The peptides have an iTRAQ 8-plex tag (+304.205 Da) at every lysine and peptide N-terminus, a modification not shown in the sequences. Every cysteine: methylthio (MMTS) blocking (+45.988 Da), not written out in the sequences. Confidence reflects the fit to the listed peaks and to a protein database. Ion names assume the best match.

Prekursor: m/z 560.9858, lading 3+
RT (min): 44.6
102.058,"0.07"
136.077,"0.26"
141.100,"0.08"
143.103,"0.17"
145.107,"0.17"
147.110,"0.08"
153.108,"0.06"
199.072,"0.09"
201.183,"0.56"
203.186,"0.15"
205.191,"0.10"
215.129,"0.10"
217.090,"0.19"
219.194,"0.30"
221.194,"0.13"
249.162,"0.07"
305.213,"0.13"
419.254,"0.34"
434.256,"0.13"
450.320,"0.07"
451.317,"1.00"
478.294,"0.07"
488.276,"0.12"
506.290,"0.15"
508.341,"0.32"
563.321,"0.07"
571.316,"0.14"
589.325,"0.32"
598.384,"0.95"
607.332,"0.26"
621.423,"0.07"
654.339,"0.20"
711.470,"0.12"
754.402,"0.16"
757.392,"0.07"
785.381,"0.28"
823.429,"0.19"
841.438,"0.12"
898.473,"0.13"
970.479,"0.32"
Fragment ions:
y1 451.317
y2 598.384
b1 419.254
b6 970.479
b3-H2O 589.325
b3 607.332
b5-H2O 823.429
b4 754.402
b2 506.290
cleaved tag 305.213
b2-H2O 488.276
y3 711.470
b5 841.438
a2 478.294
Peptide call: NSTFSEIFK
Estimated probability: 99%
Close rivals: none
Calculated mass: 1679.9344 Da | Error: +0.7 ppm | Intensity explained: 51% | Cleavages seen: 8 of 8 | Source protein: Transketolase (TKT, P29401) | Neutral mass: 1679.936 Da

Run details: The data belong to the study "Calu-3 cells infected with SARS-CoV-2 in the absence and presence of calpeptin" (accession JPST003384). organism=Homo sapiens. Digestion enzyme: trypsin. Measured on TripleTOF 5600.